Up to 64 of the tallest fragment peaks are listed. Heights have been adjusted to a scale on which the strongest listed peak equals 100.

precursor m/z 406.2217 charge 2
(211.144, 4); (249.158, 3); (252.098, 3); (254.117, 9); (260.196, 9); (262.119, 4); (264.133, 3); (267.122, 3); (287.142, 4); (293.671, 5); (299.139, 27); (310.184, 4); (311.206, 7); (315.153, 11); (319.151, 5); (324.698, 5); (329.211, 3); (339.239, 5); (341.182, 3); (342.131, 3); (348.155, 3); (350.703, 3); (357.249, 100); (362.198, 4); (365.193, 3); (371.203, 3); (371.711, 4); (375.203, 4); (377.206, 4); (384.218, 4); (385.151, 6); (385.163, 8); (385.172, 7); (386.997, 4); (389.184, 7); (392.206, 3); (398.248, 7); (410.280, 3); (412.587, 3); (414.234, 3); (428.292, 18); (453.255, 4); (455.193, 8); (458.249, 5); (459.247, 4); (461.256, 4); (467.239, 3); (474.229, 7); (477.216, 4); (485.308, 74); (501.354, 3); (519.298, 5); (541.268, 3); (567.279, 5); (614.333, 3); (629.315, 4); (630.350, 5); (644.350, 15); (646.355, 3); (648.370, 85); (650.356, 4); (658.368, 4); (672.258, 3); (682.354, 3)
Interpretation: YYGAPLK, 99%
PTMs: none | From protein: SusD/RagB family nutrient-binding outer membrane lipoprotein (E1J06_18920, A0A4R4HEP0) | Protein positions: 340-346 | Precursor neutral mass: 810.429 Da | Residues whose order the peaks leave open: L6-K7
Interpreted peaks: y3 (357.249), y6 (648.370), y5 (485.308), a2 (299.139), y4 (428.292), y2 (260.196), b4 (455.193), int(YGAP) (389.184), y3-H2O (339.239), int(PL) (211.144)

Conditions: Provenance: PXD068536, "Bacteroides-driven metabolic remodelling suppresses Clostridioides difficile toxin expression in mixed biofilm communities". The sample was sourced from Phocaeicola dorei CL02T00C15. Conditions of this sample: strain: CL02T00C15; medium: SAB+ broth. Protease used: trypsin. Acquisition was done on timsTOF Pro.